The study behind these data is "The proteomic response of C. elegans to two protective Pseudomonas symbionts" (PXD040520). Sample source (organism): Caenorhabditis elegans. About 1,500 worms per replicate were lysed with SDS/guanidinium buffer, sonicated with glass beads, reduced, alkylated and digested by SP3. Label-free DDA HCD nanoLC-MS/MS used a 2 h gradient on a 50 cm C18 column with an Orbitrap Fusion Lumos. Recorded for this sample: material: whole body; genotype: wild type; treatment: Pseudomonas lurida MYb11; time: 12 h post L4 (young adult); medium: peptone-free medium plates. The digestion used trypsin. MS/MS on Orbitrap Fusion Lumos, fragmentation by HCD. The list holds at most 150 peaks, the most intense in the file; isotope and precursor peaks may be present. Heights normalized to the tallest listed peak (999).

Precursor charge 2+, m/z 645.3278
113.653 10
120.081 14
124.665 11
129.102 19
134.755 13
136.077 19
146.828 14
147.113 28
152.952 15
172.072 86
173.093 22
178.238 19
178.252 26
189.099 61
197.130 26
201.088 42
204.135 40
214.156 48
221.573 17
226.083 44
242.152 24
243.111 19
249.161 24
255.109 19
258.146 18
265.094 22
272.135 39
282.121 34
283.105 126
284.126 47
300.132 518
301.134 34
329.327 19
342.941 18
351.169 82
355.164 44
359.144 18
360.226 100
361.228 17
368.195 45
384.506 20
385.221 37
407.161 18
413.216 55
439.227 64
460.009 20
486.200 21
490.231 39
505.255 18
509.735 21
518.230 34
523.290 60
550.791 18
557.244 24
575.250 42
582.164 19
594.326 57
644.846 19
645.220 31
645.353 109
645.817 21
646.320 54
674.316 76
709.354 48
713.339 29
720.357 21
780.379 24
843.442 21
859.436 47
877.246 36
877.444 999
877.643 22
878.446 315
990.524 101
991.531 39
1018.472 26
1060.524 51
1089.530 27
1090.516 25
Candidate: GNQIPADAYGVGK, probability 99%
Mods: none; Calculated mass: 1288.6412 Da; Bonds covered: 9 of 12; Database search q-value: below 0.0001; Organism: Caenorhabditis elegans; Precursor neutral mass: 1288.641 Da
Interpreted peaks:
y(1)-H2O+ 129.102
imm(Y) 136.077
y(1)+ 147.113
b(2)+ 172.072
y(2)+ 204.135
int QI-CO 214.156
int QI 242.152
int NQ 243.111
a(3)+ 272.135
b(3)-H2O+ 282.121
b(3)-NH3+ 283.105
int PAD 284.126
b(3)+ 300.132
b(3)+ iso1 301.134
int PADA 355.164
y(4)+ 360.226
y(4)+ iso1 361.228
a(4)+ 385.221
int DAYG 407.161
b(4)+ 413.216
y(9)++ 439.227
int PADAY 518.230
y(5)+ 523.290
y(11)-H2O++ 550.791
int PADAYG 575.250
y(6)+ 594.326
y(7)+ 709.354
y(9)-H2O+ 859.436
y(9)+ 877.444
y(9)+ iso1 878.446
y(10)+ 990.524
y(10)+ iso1 991.531